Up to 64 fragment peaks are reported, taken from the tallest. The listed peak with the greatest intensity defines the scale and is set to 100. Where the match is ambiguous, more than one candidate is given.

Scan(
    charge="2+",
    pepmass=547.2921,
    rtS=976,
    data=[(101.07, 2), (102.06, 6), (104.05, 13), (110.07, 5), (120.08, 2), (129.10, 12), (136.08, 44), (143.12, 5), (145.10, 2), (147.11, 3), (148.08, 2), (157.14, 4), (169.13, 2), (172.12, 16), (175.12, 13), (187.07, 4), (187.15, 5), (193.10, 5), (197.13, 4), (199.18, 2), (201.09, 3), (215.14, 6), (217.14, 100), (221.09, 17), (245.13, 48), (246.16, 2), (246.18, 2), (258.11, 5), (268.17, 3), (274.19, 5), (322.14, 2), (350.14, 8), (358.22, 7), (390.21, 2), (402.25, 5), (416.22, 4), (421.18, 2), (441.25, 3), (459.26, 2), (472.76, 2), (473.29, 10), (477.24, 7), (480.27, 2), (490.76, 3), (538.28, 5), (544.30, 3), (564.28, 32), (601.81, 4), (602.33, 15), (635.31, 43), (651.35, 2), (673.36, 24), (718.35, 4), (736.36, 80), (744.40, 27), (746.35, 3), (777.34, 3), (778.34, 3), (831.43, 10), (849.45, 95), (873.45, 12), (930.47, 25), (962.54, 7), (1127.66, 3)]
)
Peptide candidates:
1) MILTASSSQR	very high, 99%
PTMs: none | Formula: C44H80N14O16S | Calculated monoisotopic mass: 1092.5597 Da | Cleavages seen: 8 of 9
Fragment matches: 101.07 [imm. Q], 104.05 [imm. M], 175.12 [y1], 187.15 [LT-CO internal], 197.13 [LT-H2O internal], 215.14 [LT internal], 217.14 [a2], 245.13 [b2], 358.22 [b3], 390.21 [y3], 416.22 [y8-H2O++], 441.25 [b4-H2O], 459.26 [b4], 472.76 [y9-H2O++], 477.24 [y4], 564.28 [y5], 635.31 [y6], 718.35 [y7-H2O], 736.36 [y7], 831.43 [y8-H2O], 849.45 [y8], 962.54 [y9]

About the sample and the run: Sample details: material: cells; genotype: wild type; treatment: electron donor: methanol; dose: 20 mM; medium: sulfate basal medium with cobalt and vitamin B12; time: mid-exponential phase. The enzyme used for digestion was trypsin. Fragment spectra were generated by HCD and measured on Orbitrap Exploris 480.